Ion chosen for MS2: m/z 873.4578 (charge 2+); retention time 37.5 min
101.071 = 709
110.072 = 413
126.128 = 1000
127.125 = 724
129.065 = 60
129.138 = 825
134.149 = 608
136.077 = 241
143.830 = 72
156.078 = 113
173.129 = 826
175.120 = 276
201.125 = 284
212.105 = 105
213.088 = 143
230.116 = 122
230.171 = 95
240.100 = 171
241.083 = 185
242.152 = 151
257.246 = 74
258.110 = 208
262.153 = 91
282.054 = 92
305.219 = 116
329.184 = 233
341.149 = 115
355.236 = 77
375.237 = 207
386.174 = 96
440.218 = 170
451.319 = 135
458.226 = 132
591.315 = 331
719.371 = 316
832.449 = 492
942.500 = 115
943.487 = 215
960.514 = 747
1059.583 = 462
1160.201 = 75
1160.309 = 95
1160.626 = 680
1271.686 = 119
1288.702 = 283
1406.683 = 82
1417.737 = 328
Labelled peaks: 101.071 imm(Q), 173.129 a2, 175.120 y1, 201.125 b2, 212.105 internal-QT-H2O, 230.116 internal-QT, 240.100 internal-QE-H2O, 242.152 internal-LQ, 258.110 internal-QE, 262.153 y2, 329.184 b3, 375.237 y3, 440.218 b4-H2O, 458.226 b4, 591.315 y5, 719.371 y6, 832.449 y7, 942.500 y8-H2O, 943.487 y8-NH3, 960.514 y8, 1059.583 y9, 1160.626 y10, 1288.702 y11, 1417.737 y12
Top hit: SLQEQTVQLQSELSR
Certainty: 99%
PTMs: none
Formula: C72H124N22O28
Calculated mass: 1744.8955 Da
Error: +3.2 ppm
Explained intensity: 58%
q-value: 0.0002
Residues the ladder does not order: S1-L2, S11-E12

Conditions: Origin (species): Mus musculus. Sample details: material: medial prefrontal cortex. The digestion used trypsin. MS used: Orbitrap Fusion Lumos.